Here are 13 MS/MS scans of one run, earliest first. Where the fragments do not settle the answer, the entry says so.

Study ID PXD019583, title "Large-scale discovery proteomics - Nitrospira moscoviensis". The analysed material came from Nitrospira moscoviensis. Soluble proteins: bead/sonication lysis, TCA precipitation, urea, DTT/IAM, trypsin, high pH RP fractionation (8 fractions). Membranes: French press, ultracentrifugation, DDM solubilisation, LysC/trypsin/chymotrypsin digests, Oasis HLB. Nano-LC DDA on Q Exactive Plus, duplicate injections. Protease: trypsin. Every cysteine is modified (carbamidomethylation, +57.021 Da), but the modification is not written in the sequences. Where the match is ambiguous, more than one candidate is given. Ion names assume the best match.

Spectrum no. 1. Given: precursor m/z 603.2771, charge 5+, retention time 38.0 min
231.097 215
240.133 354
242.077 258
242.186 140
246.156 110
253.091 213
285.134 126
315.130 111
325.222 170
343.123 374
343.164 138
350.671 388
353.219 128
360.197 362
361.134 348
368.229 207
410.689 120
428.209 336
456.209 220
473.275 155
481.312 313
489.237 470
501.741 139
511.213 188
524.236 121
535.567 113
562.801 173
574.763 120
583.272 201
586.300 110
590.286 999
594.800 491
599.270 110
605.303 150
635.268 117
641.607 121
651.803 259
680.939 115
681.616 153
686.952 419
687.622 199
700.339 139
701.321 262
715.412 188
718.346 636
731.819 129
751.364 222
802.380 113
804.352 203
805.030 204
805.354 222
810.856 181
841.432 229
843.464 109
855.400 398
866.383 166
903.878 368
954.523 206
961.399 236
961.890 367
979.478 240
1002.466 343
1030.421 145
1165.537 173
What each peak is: 246.156 [y2] | 360.197 [y3] | 489.237 [y4] | 590.286 [y5] | 718.346 [y6] | 855.400 [y7] | 428.209 [y7^2] | 1002.466 [y8] | 501.741 [y8^2] | 1165.537 [y9] | 583.272 [y9^2] | 651.803 [y10^2] | 731.819 [y11^2] | 810.856 [y13^2] | 903.878 [y15^2] | 961.399 [y16^2] | 686.952 [y17^3] | 804.352 [y21^3] | 361.134 [b4] | 841.432 [b9] | 954.523 [b10] | 700.339 [y6-H2O] | 701.321 [y6-NH3] | 350.671 [y6-H2O^2] | 574.763 [y9-NH3^2] | 866.383 [y14-H2O^2] | 242.077 [b3-H2O] | 343.123 [b4-H2O] | 456.209 [b5-H2O] | 594.800 [b12-H2O^2] | 231.097 [internal TE] | 240.133 [internal PAA] | 242.186 [internal IK] | 253.091 [internal HN[Deamidated]] | 285.134 [internal FH] | 315.130 [internal ENA] | 353.219 [internal PAAI] | 368.229 [internal KPAA] | 605.303 [internal PAAIHN[Deamidated]]
Top hit: DSGTIKPAAIHN[Deamidated]GEGTCHYFHQTENAR 0.98

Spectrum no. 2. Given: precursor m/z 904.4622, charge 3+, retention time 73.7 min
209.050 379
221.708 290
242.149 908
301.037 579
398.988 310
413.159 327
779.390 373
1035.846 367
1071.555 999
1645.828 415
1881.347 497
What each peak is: 1071.555 [y9] | 1645.828 [y14] | 242.149 [b3] | 413.159 [internal SMGH]
Top hit: AAVLNASMGHIQITTMPAVARDEWK selected as M+1 0.60 or something unlisted 0.40

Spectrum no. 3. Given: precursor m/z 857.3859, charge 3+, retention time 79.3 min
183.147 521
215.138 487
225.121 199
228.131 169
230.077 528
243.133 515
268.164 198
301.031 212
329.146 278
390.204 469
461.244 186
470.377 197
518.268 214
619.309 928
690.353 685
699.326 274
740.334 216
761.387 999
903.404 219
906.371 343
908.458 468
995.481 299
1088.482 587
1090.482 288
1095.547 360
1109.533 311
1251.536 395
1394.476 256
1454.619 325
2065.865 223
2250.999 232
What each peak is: 390.204 [y3] | 461.244 [y4] | 619.309 [y6] | 690.353 [y7] | 761.387 [y8] | 908.458 [y9] | 995.481 [y10] | 1109.533 [y11] | 699.326 [y14^2] | 1454.619 [y15] | 230.077 [b2] | 329.146 [b3] | 906.371 [b9] | 1251.536 [y12-H2O] | 268.164 [internal PIG]
Top hit: N[Deamidated]NVCFGGGVPIGGACNSFAAGTATNR 0.55 or NN[Deamidated]VCFGGGVPIGGACNSFAAGTATNR 0.40

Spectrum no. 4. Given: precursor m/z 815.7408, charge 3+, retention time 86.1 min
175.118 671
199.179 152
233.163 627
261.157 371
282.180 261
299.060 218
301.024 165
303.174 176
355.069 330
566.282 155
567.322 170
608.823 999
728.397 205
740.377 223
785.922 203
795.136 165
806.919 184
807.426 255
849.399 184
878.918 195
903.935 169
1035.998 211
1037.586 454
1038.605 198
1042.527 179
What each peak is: 175.118 [y1] | 608.823 [y10^2] | 878.918 [y14^2] | 1035.998 [y17^2] | 261.157 [b2] | 233.163 [a2]
Top hit: FLLSNLYDFDPAKDRVPYDR selected as M+1 0.90

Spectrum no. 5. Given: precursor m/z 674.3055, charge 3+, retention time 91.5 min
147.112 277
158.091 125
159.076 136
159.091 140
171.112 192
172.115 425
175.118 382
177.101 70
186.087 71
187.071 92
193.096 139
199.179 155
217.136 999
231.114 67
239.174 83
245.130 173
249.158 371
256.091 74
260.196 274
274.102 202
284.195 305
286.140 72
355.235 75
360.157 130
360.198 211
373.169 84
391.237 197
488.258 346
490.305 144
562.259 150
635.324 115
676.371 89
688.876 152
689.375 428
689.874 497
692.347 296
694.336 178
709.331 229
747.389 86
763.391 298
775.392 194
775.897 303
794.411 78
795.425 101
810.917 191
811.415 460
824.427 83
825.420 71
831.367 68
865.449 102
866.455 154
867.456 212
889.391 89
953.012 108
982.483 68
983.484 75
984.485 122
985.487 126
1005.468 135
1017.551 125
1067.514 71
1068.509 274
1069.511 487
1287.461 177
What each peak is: no assignments
Top hit: no confident match

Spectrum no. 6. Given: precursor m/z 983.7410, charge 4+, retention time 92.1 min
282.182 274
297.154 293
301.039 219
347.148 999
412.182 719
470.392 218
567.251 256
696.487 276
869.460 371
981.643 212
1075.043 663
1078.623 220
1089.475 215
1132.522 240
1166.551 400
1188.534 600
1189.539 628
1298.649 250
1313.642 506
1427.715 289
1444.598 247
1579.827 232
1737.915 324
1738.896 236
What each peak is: 1313.642 [y11] | 1737.915 [y15] | 869.460 [y15^2] | 1075.043 [y19^2] | 1089.475 [b9] | 1188.534 [b10] | 412.182 [a3] | 297.154 [internal PQA] | 1189.539 [b10 M+1]
Top hit: YFEQQGHQAVPSSPLIPQADPTLLFTNAGMNQFKR selected as M+1 0.60 or something unlisted 0.40

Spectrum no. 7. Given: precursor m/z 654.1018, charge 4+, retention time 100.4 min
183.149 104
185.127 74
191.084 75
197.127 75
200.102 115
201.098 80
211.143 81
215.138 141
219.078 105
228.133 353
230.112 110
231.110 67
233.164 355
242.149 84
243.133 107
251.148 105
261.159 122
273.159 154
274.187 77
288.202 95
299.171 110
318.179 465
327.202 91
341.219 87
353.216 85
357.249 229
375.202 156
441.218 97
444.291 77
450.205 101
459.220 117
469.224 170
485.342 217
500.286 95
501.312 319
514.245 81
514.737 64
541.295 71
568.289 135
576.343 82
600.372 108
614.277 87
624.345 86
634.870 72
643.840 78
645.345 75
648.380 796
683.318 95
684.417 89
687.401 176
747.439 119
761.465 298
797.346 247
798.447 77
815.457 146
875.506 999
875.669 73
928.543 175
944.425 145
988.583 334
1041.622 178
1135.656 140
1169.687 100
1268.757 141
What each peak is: 357.249 [y3] | 485.342 [y4] | 600.372 [y5] | 687.401 [y6] | 815.457 [y7] | 928.543 [y8] | 1041.622 [y9] | 1169.687 [y10] | 1268.757 [y11] | 634.870 [y11^2] | 684.417 [y12^2] | 798.447 [y21^3] | 219.078 [b2] | 469.224 [b4] | 568.289 [b5] | 683.318 [b6] | 797.346 [b7] | 944.425 [b8] | 576.343 [y10-H2O^2] | 514.245 [b9-H2O^2] | 514.737 [b9-NH3^2] | 614.277 [b11-NH3^2] | 191.084 [a2] | 299.171 [internal QAV] | 327.202 [internal VVQ] | 341.219 [internal VQL] | 459.220 [internal QSDK]
Top hit: SMLHVDNFTQAVVQLLQSDKPLK selected as M+2 0.99

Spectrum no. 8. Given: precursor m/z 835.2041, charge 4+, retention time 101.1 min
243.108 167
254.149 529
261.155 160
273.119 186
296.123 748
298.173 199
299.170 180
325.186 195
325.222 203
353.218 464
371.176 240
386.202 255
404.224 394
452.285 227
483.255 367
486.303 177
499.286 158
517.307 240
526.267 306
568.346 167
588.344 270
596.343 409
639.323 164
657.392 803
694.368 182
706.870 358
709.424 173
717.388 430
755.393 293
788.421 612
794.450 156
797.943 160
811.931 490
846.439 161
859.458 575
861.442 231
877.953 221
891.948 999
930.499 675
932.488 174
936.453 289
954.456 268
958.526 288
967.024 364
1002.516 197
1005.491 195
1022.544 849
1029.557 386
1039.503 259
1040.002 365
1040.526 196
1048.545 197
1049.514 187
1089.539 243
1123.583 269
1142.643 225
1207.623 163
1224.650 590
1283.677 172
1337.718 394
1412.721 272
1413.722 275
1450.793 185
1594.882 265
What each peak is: 657.392 [y6] | 794.450 [y7] | 1022.544 [y9] | 1123.583 [y10] | 1224.650 [y11] | 1337.718 [y12] | 1450.793 [y13] | 967.024 [y18^2] | 243.108 [b3] | 639.323 [b6] | 954.456 [b9] | 1207.623 [b12] | 717.388 [y13-NH3^2] | 958.526 [y18-NH3^2] | 936.453 [b9-H2O] | 254.149 [internal VPG] | 273.119 [internal SGQ] | 298.173 [internal PLS] | 299.170 [internal GQL] | 325.186 [internal NPI] | 353.218 [internal VPGV] | 386.202 [internal LSGQ] | 452.285 [internal PGVVV] | 483.255 [internal PLSGQ] | 526.267 [internal PIWE] | 596.343 [internal PLSGQL]
Top hit: GANPIWESVPGVVVPLSGQLITTPMHPNISVK 0.90

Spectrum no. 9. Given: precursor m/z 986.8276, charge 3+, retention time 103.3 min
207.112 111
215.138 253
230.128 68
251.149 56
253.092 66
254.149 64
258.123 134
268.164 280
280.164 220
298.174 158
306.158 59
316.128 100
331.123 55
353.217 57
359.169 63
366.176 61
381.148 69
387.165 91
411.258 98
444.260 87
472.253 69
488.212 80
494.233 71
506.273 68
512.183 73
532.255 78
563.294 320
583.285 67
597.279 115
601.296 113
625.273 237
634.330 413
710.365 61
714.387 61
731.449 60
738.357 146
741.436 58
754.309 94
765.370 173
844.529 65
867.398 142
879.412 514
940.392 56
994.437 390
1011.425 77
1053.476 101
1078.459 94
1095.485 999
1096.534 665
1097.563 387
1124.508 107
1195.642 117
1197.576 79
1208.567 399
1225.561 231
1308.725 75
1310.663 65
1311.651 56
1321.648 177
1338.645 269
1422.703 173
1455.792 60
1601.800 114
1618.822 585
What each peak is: 306.158 [y2] | 506.273 [y4] | 563.294 [y5] | 634.330 [y6] | 765.370 [y7] | 879.412 [y8] | 994.437 [y9] | 1095.485 [y10] | 1208.567 [y11] | 1321.648 [y12] | 1422.703 [y13] | 1618.822 [y15] | 215.138 [b2] | 472.253 [b4] | 601.296 [b5] | 1225.561 [b10] | 1338.645 [b11] | 1078.459 [y10-NH3] | 1601.800 [y15-NH3] | 268.164 [b3-H2O] | 583.285 [b5-H2O] | 444.260 [a4] | 230.128 [internal AW-CO] | 251.149 [internal HI] | 253.092 [internal DH] | 258.123 [internal AW] | 280.164 [internal PVT-H2O] | 298.174 [internal PVT] | 316.128 [internal WE] | 331.123 [internal TDN] | 359.169 [internal TAW] | 366.176 [internal DHI] | 381.148 [internal QDH] | 387.165 [internal AWE] | 411.258 [internal IPVT] | 488.212 [internal TAWE] | 494.233 [internal QDHI]
Top hit: LTAWELMQDHIPVTLITDNMAGSLMR selected as M+2 0.99

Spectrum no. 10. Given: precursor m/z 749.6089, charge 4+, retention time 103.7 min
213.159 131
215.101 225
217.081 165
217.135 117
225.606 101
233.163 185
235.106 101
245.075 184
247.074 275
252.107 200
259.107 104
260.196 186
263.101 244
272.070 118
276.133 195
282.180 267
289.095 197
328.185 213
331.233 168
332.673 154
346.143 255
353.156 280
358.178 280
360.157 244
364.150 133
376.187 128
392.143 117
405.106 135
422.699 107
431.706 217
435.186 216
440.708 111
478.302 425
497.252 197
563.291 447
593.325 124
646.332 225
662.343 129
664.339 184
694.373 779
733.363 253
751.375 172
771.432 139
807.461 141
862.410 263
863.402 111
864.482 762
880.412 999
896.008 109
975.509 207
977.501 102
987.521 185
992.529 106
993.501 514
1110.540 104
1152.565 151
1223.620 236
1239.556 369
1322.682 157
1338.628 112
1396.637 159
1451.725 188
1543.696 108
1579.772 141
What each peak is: 260.196 [y2] | 331.233 [y3] | 478.302 [y4] | 593.325 [y5] | 694.373 [y6] | 807.461 [y7] | 864.482 [y8] | 992.529 [y9] | 1152.565 [y10] | 1396.637 [y12] | 1543.696 [y13] | 252.107 [b2] | 353.156 [b3] | 225.606 [b4^2] | 563.291 [b5] | 664.339 [b6] | 332.673 [b6^2] | 751.375 [b7] | 376.187 [b7^2] | 880.412 [b8] | 440.708 [b8^2] | 993.501 [b9] | 497.252 [b9^2] | 1239.556 [b11] | 1338.628 [b12] | 1451.725 [b13] | 975.509 [y9-NH3] | 646.332 [b6-H2O] | 733.363 [b7-H2O] | 862.410 [b8-H2O] | 431.706 [b8-H2O^2] | 213.159 [internal VL] | 215.101 [internal DV] | 217.081 [internal SE] | 235.106 [internal FD-CO] | 245.075 [internal DE] | 247.074 [internal MD] | 263.101 [internal FD] | 289.095 [internal CQ] | 328.185 [internal DVL] | 346.143 [internal MDV] | 360.157 [internal LMD] | 364.150 [internal TDF] | 392.143 [internal FDE] | 405.106 [internal DEC] | 435.186 [internal TDFA]
Top hit: HNTPITSELMDVLFDECQGITDFAIK selected as M+1 0.99

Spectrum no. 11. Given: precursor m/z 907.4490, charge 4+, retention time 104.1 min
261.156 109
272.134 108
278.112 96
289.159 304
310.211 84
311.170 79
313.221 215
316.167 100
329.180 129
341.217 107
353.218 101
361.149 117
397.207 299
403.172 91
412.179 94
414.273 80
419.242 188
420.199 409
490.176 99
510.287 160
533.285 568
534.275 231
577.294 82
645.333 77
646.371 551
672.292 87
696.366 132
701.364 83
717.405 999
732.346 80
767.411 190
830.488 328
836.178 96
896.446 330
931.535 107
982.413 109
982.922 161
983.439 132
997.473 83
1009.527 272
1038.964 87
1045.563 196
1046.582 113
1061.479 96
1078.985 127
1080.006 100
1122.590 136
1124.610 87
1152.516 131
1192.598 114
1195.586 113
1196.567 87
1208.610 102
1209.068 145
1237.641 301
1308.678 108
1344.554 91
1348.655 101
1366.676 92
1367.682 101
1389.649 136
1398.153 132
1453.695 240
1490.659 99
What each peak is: 289.159 [y3] | 420.199 [y4] | 533.285 [y5] | 646.371 [y6] | 717.405 [y7] | 830.488 [y8] | 931.535 [y9] | 1045.563 [y10] | 341.217 [b4] | 701.364 [b7] | 1078.985 [b19^2] | 1209.068 [b21^2] | 1398.153 [b24^2] | 272.134 [y3-NH3] | 403.172 [y4-NH3] | 1348.655 [y23-H2O^2] | 1453.695 [y25-H2O^2] | 1389.649 [b24-NH3^2] | 313.221 [a4] | 278.112 [internal NY] | 311.170 [internal NTL-H2O] | 329.180 [internal NTL]
Top hit: ALGVTMQLPTDDRHNYSQEFLYNTLAILMGGR selected as M+2 0.90

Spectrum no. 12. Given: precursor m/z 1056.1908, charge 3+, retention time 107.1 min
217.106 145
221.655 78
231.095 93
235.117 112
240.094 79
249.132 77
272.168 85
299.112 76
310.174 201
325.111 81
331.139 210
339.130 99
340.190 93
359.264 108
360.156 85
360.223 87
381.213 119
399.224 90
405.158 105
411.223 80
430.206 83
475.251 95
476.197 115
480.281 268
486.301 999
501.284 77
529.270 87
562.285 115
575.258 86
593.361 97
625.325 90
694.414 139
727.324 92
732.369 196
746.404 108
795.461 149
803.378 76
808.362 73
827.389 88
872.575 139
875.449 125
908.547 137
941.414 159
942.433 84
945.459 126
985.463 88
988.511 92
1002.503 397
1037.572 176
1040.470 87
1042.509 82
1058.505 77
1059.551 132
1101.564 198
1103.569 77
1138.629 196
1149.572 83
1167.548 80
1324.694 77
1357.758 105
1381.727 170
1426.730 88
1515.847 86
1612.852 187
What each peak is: 310.174 [y2] | 480.281 [y4] | 593.361 [y5] | 694.414 [y6] | 795.461 [y7] | 908.547 [y8] | 1037.572 [y9] | 1138.629 [y10] | 1324.694 [y11] | 1381.727 [y12] | 727.324 [b7] | 411.223 [internal PLEA]
Top hit: SDNPLEAVYHGLEATWGWTELTTIGLYK selected as M+2 0.90

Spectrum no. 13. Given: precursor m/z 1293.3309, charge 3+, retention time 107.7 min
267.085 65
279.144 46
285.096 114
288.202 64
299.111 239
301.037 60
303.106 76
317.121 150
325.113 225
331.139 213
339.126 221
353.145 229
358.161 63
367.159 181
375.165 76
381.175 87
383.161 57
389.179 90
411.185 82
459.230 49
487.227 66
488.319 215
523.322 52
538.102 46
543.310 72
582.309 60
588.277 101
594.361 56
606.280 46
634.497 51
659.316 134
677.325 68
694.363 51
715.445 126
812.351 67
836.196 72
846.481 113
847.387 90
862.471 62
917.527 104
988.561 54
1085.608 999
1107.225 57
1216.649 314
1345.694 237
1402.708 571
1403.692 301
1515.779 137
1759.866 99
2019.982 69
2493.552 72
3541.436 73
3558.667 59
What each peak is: 288.202 [y2] | 488.319 [y4] | 715.445 [y6] | 846.481 [y7] | 917.527 [y8] | 988.561 [y9] | 1085.608 [y10] | 543.310 [y10^2] | 1216.649 [y11] | 1345.694 [y12] | 1402.708 [y13] | 1515.779 [y14] | 1759.866 [y16] | 606.280 [b7] | 677.325 [b8] | 487.227 [b6-H2O] | 588.277 [b7-H2O] | 659.316 [b8-H2O] | 847.387 [b10-H2O] | 358.161 [internal LDE] | 523.322 [internal PGLIAA]
Top hit: GAFTGATASTPGLIAAAAGGTLFLDELGEMPAAMQVSLLR selected as M+1 0.90